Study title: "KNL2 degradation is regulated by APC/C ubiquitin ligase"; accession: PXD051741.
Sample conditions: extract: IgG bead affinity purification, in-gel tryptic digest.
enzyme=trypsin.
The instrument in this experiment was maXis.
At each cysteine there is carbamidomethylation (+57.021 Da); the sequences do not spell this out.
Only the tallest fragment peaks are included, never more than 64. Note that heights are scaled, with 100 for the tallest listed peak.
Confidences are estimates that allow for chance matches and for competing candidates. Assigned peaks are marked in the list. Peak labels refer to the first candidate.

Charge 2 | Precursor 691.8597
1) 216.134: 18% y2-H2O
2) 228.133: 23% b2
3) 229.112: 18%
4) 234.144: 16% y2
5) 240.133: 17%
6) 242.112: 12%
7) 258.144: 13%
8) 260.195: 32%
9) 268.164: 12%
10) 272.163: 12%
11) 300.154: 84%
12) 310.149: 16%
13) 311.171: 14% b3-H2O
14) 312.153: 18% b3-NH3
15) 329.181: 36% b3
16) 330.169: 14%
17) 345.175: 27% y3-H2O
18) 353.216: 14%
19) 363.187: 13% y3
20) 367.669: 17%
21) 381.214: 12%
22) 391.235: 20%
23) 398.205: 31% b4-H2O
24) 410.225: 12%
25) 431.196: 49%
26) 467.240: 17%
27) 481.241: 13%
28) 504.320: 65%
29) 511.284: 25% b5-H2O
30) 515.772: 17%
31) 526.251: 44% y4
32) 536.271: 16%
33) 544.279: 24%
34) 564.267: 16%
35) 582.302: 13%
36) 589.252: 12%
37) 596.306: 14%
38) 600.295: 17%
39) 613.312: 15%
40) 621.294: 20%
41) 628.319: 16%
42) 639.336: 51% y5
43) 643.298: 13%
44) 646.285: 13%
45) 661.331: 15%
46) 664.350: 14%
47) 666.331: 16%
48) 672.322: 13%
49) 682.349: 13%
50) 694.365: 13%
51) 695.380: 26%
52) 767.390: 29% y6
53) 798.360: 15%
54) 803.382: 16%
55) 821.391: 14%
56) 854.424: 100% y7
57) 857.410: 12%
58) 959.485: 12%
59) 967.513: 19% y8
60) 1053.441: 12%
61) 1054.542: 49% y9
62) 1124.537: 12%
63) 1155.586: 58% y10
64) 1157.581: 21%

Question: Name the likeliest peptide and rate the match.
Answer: NLTSISQIYESK
Estimated probability: 99%

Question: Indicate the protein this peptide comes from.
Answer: (thale cress) hypothetical protein (AT9943_LOCUS11738, A0A7G2EPM8), residues 637 to 648; number of other genes with the same peptide: 2.

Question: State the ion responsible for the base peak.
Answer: m/z 854.424 = y7; the last 7 residues (SQIYESK), charge 1+.

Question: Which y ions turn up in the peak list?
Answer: y2, y3, y4, y5, y6, y7, y8, y9 and y10.